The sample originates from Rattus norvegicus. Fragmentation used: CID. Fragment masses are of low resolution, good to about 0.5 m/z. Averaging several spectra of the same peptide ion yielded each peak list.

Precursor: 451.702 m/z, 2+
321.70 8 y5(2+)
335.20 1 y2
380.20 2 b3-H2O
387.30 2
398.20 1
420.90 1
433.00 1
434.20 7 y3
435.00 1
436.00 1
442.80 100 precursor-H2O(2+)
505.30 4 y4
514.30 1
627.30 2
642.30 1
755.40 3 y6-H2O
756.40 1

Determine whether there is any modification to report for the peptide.
Reportable modification: yes; carbamidomethylation on C6.

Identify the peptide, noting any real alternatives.
EMHAVC(cam)R (prob. 99%)

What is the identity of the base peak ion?
m/z: 442.80 | Ion: precursor-H2O(2+) | Description: the whole peptide after loss of water

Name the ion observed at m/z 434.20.
The annotation at m/z 434.20 is y3, which stands for the last 3 residues (VCR), charge 1+.

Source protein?
Extracellular superoxide dismutase [Cu-Zn] (Sod3, Q08420), residues 65 to 71.